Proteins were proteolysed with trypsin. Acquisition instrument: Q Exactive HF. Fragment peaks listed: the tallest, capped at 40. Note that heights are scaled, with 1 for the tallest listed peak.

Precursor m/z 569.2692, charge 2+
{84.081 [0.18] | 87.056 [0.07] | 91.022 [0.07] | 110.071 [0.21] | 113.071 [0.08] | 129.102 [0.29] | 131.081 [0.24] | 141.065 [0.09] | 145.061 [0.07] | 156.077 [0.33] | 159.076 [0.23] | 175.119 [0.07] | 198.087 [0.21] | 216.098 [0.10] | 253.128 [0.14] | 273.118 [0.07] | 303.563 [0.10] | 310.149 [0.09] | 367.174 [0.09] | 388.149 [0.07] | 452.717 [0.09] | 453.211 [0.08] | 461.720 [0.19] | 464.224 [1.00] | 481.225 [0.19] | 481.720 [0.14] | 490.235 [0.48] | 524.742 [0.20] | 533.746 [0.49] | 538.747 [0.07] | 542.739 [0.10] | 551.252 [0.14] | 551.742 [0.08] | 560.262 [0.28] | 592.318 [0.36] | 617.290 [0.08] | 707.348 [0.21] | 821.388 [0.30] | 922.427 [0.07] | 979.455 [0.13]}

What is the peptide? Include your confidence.
ASGTNDKPGGPH
Estimated confidence: secure

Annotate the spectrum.
m/z 84.081: imm K-NH3
m/z 87.056: imm N
m/z 110.071: imm H
m/z 131.081: a2
m/z 141.065: b2-H2O
m/z 145.061: internal SG
m/z 156.077: y1
m/z 159.076: b2
m/z 198.087: b3-H2O
m/z 216.098: b3
m/z 253.128: y2
m/z 273.118: internal GTN
m/z 310.149: y3
m/z 367.174: y4
m/z 452.717: y9-H2O^2
m/z 453.211: y9-NH3^2
m/z 461.720: y9^2
m/z 464.224: y5
m/z 481.225: y10-H2O^2
m/z 481.720: y10-NH3^2
m/z 490.235: y10^2
m/z 524.742: y11-H2O^2
m/z 533.746: y11^2
m/z 560.262: parent-H2O^2
m/z 592.318: y6
m/z 707.348: y7
m/z 821.388: y8
m/z 922.427: y9
m/z 979.455: y10

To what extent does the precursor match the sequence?
Expected m/z 569.2678; deviation +2.5 ppm.

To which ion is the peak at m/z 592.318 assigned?
m/z 592.318, ion y6, the last 6 residues (KPGGPH), charge 1+.